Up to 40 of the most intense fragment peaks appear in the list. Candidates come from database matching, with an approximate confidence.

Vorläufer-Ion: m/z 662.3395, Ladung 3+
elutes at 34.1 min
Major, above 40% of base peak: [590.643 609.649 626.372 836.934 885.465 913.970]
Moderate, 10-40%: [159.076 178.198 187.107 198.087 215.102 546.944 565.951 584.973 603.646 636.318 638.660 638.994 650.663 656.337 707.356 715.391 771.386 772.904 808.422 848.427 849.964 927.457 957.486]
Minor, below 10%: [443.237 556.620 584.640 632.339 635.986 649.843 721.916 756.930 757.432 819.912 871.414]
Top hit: ASGPGADGAERTARKADELL
P(correct): 0.90
Mods: none
Cleavages seen: 8 of 19
Residues the ladder does not order: G8-L19
Marked peaks:
  590.643 y(17)+++
  609.649 y(18)+++
  885.465 y(17)++
  913.970 y(18)++
  836.934 y(16)++
  715.391 y(13)++
  638.994 y(19)+++ M+1
  772.904 y(14)++
  957.486 y(19)++
  638.660 y(19)+++
  808.422 y(15)++
  656.337 prec-H2O+++
  927.457 b(19)++
  159.076 b(2)
  198.087 b(3)-H2O

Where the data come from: organism=Physcomitrium patens. Conditions of this sample: material: gametophore; extract: endogenous peptides. Which protease was used? None; the peptides were measured undigested. Data were collected with HCD fragmentation on Q Exactive HF.